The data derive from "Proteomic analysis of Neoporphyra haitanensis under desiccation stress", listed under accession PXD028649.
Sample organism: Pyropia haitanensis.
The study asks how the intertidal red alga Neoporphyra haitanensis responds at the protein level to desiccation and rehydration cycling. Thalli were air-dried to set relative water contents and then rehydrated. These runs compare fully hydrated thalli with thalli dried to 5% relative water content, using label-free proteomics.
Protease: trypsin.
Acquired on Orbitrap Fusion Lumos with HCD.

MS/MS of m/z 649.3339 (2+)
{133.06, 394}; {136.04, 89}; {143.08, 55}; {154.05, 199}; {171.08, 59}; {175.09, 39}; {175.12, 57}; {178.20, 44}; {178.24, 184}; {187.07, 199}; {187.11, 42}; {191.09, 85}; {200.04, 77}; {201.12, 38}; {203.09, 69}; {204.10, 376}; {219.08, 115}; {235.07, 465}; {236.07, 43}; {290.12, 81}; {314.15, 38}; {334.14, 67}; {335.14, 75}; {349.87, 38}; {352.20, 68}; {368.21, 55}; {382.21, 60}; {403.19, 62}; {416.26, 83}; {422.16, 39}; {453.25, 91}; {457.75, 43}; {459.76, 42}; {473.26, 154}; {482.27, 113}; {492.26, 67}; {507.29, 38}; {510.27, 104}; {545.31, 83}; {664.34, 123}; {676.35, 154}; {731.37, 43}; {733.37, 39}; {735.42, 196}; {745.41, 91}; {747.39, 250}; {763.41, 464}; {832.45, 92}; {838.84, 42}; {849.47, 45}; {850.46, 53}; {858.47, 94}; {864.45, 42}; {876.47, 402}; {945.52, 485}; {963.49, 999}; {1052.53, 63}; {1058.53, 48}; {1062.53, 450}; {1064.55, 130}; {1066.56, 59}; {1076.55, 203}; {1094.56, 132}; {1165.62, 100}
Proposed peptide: LTHTGPGVLSMAN - confident, 99%
Chemical formula: C55H92N16O18S
Monoisotopic mass: 1296.6496 Da
Share of listed intensity explained: 42%
Bond coverage: 9 of 12
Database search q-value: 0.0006
Peptide ends: one end was not made by the enzyme
Order not shown by the fragments: L1-H3, P6-G7
Interpreted peaks: y1 +N 133.06 | y2 +A 204.10 | y3 +M 335.14 | y4 +S 422.16 | b3 +LTH 352.20 | b4 +T 453.25 | b5 +G 510.27 | b7 +PG 664.34 | b8 +V 763.41 | b8++ 382.21 | b10++ +LS 482.27 | b11 +M 1094.56 | b12 +A 1165.62 | y2-NH3 187.07 | b5-H2O 492.26 | b8-H2O 745.41 | b9-H2O 858.47 | b10-H2O 945.52 | b10-H2O++ 473.26 | b11-H2O 1076.55 | a8 735.42 | int. SMA 290.12